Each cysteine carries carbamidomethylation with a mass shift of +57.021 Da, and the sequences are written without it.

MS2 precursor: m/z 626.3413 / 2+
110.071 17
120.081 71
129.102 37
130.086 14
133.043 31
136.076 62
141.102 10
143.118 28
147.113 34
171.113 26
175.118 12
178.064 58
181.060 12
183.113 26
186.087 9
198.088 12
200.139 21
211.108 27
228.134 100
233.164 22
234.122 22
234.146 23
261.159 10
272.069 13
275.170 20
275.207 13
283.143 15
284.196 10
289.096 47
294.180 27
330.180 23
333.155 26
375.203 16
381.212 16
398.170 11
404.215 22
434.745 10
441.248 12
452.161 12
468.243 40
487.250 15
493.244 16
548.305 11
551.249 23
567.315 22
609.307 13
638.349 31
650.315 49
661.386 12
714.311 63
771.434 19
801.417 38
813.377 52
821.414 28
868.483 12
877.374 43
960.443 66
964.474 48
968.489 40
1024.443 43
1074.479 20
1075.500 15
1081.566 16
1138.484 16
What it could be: {"AVIFCLSADKK": "99%"}
Explained intensity: 22%; Cleavages seen: 7 of 10; From protein: Destrin (Dstn, Q9R0P5); Position in protein: 35-45; Taxon: Mus musculus; Measured neutral mass: 1250.668 Da; Residues the ladder does not order: A1-V2, S7-D9
Peak labels:
120.081,immonium F
968.489,y8
129.102,y1-H2O
147.113,y1
133.043,immonium C(cam)
821.414,y7
143.118,a2
171.113,b2
1081.566,y9
130.086,y1-NH3
275.207,y2
661.386,y6
548.305,y5
284.196,b3
Probable second peptide in the scan: INFYYM[Oxidation]EGAK, charge 2, m/z 626.29; its peaks: b2 228.134, y3 275.170, b3 375.203, y4 404.215, y5 551.249, y6 714.311, y7 877.374, y8 1024.443, y9 1138.484

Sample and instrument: Organism of origin: Mus musculus. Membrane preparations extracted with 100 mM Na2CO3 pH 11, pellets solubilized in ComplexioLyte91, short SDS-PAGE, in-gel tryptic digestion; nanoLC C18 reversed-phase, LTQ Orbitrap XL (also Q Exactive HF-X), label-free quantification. Digestion protease: trypsin.